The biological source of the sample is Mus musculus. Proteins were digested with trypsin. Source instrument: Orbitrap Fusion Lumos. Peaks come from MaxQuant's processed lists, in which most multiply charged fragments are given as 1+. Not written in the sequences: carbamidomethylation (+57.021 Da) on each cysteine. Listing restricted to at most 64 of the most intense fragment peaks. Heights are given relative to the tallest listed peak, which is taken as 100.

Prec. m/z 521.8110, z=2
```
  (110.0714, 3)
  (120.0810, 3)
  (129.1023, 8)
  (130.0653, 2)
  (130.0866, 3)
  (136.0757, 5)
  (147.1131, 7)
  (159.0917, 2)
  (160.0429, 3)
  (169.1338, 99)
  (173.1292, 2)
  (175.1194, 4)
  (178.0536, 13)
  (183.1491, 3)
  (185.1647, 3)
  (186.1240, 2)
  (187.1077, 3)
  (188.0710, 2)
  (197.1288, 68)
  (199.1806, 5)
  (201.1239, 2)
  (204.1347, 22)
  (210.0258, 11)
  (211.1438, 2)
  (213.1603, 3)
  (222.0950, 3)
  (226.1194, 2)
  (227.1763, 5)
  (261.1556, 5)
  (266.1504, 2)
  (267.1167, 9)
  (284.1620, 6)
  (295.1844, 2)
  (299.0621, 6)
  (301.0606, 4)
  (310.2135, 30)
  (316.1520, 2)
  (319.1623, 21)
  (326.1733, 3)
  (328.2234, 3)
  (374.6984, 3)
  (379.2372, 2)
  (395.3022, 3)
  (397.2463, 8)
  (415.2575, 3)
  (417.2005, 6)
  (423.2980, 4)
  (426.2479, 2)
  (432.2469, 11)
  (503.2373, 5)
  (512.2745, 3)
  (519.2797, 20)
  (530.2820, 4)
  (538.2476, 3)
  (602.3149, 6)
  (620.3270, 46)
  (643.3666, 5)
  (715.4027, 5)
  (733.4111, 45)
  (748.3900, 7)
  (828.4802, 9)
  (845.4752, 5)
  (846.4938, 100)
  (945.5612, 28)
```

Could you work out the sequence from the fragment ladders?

The 2+ precursor ion, m/z 521.8110, has neutral mass 1041.607 Da.

We read the y series from the C-terminus, starting from water plus a proton (19.018):
y1 147.1131: +128.0953 = K
y2 204.1347: +57.0216 = G
y3 319.1623: +115.0276 = D
y4 432.2469: +113.0846 = L/I
y5 519.2797: +87.0328 = S
y6 620.3270: +101.0473 = T
y7 733.4111: +113.0841 = L/I
y8 846.4938: +113.0827 = L/I
y9 945.5612: +99.0674 = V
The gap from the last y ion to the whole peptide (MH+) is 97.05, which corresponds to P

The b ions, taken from the N-terminus, build up from a proton (1.007):
b2 197.1288: +196.1215 = possibly P + V (order not shown)
b3 310.2135: +113.0847 = L/I
b4 423.2980: +113.0845 = L/I

The matching sequence is PVLLTSLDGK, which has a calculated mass of 1041.607 Da. The steps do not tell L from I, so the letters chosen there are not shown by the ladders.

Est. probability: 99%
Matched peaks:
| m/z | ion |
|---|---|
| 129.1023 | y1-H2O |
| 130.0866 | y1-NH3 |
| 147.1131 | y1 |
| 169.1338 | a2 |
| 173.1292 | SL-CO internal |
| 185.1647 | VL-CO internal |
| 186.1240 | y2-H2O |
| 187.1077 | y2-NH3 |
| 197.1288 | b2 |
| 199.1806 | LL-CO internal |
| 201.1239 | SL internal |
| 204.1347 | y2 |
| 213.1603 | VL internal |
| 227.1763 | LL internal |
| 310.2135 | b3 |
| 316.1520 | SLD internal |
| 319.1623 | y3 |
| 328.2234 | LLT internal |
| 395.3022 | a4 |
| 415.2575 | LLTS internal |
| 417.2005 | TSLD internal |
| 423.2980 | b4 |
| 432.2469 | y4 |
| 519.2797 | y5 |
| 602.3149 | y6-H2O |
| 620.3270 | y6 |
| 715.4027 | y7-H2O |
| 733.4111 | y7 |
| 828.4802 | y8-H2O |
| 846.4938 | y8 |
| 945.5612 | y9 |